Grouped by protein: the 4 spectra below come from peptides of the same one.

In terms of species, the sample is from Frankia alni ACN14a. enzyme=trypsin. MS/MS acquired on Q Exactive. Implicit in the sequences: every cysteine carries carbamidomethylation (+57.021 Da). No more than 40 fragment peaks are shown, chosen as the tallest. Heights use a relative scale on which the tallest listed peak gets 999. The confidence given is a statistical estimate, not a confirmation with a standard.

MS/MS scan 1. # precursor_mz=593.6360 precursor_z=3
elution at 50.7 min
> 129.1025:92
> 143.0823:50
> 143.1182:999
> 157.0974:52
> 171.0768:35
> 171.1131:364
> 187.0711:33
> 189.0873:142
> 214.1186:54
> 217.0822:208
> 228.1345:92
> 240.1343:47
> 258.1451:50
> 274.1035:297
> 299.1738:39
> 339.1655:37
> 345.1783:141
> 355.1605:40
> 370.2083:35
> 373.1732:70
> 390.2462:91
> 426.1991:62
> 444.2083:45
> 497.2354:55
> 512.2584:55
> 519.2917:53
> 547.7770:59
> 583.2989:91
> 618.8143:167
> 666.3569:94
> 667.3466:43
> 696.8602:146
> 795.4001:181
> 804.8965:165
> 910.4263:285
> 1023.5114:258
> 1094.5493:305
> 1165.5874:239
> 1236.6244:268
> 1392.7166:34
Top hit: AVSEGVAAALDEFESRK 99%
Peak identities: y1-H2O 129.1025; internal AA 143.0823; a2 143.1182; internal GV 157.0974; b2 171.1131; internal EG 187.0711; internal SE-CO 189.0873; internal AAA 214.1186; internal SE 217.0822; internal GVA 228.1345; b3-H2O 240.1343; b3 258.1451; internal SEG 274.1035; internal GVAA 299.1738; internal VSEG 373.1732; y3 390.2462; b5-H2O 426.1991; b5 444.2083; y8++ 512.2584; y4 519.2917; y9++ 547.7770; y10++ 583.2989; y11++ 618.8143; y5 666.3569; b8-H2O 667.3466; y13++ 696.8602; y6 795.4001; y15++ 804.8965; y7 910.4263; y8 1023.5114; y9 1094.5493; y10 1165.5874; y11 1236.6244; y13 1392.7166

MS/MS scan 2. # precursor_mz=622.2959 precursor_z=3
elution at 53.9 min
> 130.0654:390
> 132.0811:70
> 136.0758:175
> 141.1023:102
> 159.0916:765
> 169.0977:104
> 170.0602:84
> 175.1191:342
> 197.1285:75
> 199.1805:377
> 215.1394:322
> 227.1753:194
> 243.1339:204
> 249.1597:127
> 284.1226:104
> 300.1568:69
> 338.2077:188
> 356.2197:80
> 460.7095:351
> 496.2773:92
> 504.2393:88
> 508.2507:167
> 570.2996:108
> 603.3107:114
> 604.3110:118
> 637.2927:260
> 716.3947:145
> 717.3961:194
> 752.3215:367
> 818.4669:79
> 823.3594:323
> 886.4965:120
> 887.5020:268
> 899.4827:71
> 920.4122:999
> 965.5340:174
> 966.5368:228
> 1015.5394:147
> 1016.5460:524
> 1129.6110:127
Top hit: EILASASSWPADEAFDR 99%
Peak identities: internal PA-CO 141.1023; imm(W) 159.0916; internal PA 169.0977; y1 175.1191; a2 215.1394; b2 243.1339; internal PAD 284.1226; b3-H2O 338.2077; b3 356.2197; y8++ 460.7095; b5-H2O 496.2773; y4 508.2507; y5 637.2927; y6 752.3215; y7 823.3594; y8 920.4122
Further peaks fit a co-eluting peptide: ILEGLLVEAER, 2+, precursor 621.36. Ions: b2 227.1753; y4 504.2393; y5 603.3107; y6 716.3947; y8 886.4965; y9 1015.5394

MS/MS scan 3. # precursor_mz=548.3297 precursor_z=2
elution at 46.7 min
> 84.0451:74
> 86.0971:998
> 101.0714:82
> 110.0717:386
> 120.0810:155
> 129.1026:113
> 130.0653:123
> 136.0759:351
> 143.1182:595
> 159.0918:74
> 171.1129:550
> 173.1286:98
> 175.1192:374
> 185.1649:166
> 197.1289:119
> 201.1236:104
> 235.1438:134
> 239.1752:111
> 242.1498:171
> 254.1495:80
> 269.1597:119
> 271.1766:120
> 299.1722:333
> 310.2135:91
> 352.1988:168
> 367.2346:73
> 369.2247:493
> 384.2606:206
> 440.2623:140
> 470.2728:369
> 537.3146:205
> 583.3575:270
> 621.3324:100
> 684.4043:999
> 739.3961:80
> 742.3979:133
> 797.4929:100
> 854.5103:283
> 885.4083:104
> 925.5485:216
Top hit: GLAGITLTPPR 99%
Peak identities: imm(L/I) 86.0971; a2 143.1182; b2 171.1129; y1 175.1192; b3 242.1498; a4 271.1766; b4 299.1722; y3-NH3 352.1988; y3 369.2247; y4 470.2728; y5 583.3575; y6 684.4043; y7 797.4929; y8 854.5103; y9 925.5485

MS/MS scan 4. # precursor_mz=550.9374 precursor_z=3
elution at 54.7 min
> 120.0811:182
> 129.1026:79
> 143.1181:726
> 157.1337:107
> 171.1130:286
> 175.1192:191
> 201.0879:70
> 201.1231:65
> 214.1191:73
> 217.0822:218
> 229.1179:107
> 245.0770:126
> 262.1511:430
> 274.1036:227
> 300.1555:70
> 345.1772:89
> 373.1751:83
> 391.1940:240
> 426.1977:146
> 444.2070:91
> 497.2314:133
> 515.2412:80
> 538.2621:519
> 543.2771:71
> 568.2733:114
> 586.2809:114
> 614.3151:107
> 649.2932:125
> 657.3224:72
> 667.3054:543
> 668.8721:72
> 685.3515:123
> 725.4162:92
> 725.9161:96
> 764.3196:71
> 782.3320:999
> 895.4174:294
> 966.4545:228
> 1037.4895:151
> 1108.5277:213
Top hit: AVSEGVAAALDEFESR 98%
Peak identities: imm(F) 120.0811; a2 143.1181; b2 171.1130; y1 175.1192; internal LD-CO 201.1231; internal AAA 214.1191; internal SE 217.0822; internal LD 229.1179; internal DE 245.0770; y2 262.1511; internal SEG 274.1036; internal ALD 300.1555; internal VSEG 373.1751; y3 391.1940; b5-H2O 426.1977; b5 444.2070; y4 538.2621; b6 543.2771; b7 614.3151; y5-H2O 649.2932; y5 667.3054; b8 685.3515; y6-H2O 764.3196; y6 782.3320; y7 895.4174; y8 966.4545; y9 1037.4895; y10 1108.5277

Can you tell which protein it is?
Enoyl-CoA hydratase (FRAAL3799, Q0RJ70).

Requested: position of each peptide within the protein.
AVSEGVAAALDEFESR (30-45), AVSEGVAAALDEFESRK (30-46), GLAGITLTPPR (81-91), EILASASSWPADEAFDR (206-222).

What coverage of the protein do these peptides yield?
Covered residues: 45/254 (18%).